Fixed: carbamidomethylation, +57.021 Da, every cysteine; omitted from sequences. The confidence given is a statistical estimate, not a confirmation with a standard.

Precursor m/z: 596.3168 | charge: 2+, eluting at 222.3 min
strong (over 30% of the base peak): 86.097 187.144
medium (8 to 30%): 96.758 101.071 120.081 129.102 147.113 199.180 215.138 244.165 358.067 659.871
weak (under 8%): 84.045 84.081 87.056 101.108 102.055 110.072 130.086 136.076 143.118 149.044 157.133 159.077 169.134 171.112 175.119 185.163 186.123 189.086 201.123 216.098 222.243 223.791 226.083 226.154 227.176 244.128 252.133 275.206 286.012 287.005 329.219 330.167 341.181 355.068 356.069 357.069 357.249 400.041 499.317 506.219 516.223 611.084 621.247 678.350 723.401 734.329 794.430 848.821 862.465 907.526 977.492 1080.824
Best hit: TLDDFTAAIPK [99%]
Mods: none
Calculated mass: 1190.6183 Da
Share of listed intensity explained: 63%
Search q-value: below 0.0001
From protein: Uncharacterized protein (TRIADDRAFT_31258, B3S8V4)
Order not fixed by the main ion series: T1-L2, D4-A8
Peak assignments: 187.144 a(2) | 86.097 imm. L/I | 244.165 y(2) | 215.138 b(2) | 129.102 y(1)-H2O | 120.081 imm. F | 147.113 y(1) | 977.492 y(9) | 84.081 imm. K-NH3 | 226.154 y(2)-H2O | 130.086 y(1)-NH3 | 244.128 int(TAA) | 357.249 y(3) | 330.167 b(3) | 862.465 y(8) | 101.108 imm. K

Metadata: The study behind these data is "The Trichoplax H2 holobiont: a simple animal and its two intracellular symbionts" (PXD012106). Species sampled: Trichoplax sp. H2. Sample conditions: material: whole animals. The digestion used trypsin. Fragment spectra were generated by HCD and measured on Q Exactive.